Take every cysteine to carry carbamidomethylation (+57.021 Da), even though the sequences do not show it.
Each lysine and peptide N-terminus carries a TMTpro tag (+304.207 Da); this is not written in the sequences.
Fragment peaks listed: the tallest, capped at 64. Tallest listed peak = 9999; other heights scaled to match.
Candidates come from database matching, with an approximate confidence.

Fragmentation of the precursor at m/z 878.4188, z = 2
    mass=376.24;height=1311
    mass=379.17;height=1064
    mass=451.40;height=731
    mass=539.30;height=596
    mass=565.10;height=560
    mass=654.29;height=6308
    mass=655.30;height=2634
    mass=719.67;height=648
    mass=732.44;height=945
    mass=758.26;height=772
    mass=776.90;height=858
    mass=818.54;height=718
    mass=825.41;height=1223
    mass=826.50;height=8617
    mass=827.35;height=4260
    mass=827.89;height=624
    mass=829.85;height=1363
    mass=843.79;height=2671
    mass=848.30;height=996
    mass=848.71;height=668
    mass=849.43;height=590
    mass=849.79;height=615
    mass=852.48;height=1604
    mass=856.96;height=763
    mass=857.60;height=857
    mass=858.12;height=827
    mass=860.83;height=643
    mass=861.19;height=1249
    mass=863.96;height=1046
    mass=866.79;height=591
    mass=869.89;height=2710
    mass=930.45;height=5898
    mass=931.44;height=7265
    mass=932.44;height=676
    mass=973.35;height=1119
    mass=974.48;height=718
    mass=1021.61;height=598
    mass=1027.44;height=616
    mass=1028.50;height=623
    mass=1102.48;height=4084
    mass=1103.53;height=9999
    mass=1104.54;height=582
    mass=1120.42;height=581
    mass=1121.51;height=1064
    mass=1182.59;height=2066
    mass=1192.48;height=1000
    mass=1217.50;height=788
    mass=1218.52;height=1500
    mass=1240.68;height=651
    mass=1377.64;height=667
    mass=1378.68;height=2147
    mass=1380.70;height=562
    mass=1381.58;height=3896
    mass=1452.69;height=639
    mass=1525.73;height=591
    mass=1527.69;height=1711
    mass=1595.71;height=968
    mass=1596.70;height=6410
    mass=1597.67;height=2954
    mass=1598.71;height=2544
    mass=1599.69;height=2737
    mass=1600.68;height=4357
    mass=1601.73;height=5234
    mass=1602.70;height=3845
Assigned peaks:
y3 379.17
y8 930.45
y10 1102.48
y11 1217.50
y12 1380.70
b1 376.24
b2 539.30
b3 654.29
b5 826.50
b6 973.35
b7 1120.42
b10 1377.64
y9-H2O 1027.44
y9-NH3 1028.50
b3 13C 655.30
b5 13C 827.35
b6 13C 974.48
Sequence: AYDGDFFAGEFGR (near certain, 99%)
Modified residues: only the fixed ones
Theoretical neutral mass: 1754.8225 Da
Precursor error: +0.3 ppm
Share of listed intensity explained: 32%
Backbone bonds with an ion: 7 of 12

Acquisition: Sample source (organism): Streptomyces formicae. The sample: material: whole-cell biomass; medium: SFM agar; time: 5 days growth. The digesting enzyme was trypsin. Tandem mass spectra were obtained on Orbitrap Eclipse by means of CID fragmentation. Fragment masses are of low resolution, good to about 0.5 m/z.